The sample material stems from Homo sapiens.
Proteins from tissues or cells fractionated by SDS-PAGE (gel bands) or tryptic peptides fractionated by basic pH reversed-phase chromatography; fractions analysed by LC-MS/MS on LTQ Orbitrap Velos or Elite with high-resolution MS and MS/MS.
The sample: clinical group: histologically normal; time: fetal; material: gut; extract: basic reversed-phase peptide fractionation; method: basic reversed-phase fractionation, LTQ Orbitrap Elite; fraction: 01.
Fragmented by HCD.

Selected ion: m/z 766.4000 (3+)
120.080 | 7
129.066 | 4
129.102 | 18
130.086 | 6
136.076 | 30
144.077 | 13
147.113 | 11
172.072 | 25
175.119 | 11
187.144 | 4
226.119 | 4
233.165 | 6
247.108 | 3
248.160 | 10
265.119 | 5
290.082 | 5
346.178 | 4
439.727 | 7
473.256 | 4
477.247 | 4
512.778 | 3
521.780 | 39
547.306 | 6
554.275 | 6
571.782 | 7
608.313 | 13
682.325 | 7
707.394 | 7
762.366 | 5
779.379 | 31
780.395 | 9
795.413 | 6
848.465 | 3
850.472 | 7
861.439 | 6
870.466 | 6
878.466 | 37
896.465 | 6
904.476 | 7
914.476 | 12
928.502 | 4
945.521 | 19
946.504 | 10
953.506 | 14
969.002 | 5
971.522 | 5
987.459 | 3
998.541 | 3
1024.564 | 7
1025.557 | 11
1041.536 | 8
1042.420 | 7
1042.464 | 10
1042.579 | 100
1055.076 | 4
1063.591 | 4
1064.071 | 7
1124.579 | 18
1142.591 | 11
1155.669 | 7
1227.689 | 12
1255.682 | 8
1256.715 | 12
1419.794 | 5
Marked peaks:
m/z 147.113: y1
m/z 248.160: y2
m/z 473.256: y8++
m/z 521.780: y9++
m/z 172.072: b1
m/z 554.275: b4
m/z 779.379: b6
m/z 439.727: b7++
m/z 571.782: b9++
m/z 129.102: y1-H2O
m/z 130.086: y1-NH3
m/z 512.778: y9-H2O++
m/z 144.077: a1
m/z 608.313: int. PREPQ
m/z 136.076: immonium Y
Rank 1: (+43.01)-QPREPQVYTLPPSRDELTK (confidence 0.99)
Modified residues: carbamylation on the N-terminus
Elemental formula: C100H161N29O33
Calculated monoisotopic mass: 2296.1812 Da
Precursor error: -1.3 ppm
Backbone bonds with an ion: 9 of 18
Residues whose order the peaks leave open: P2-E4, P5-Q6, Y8-T9, P12-L17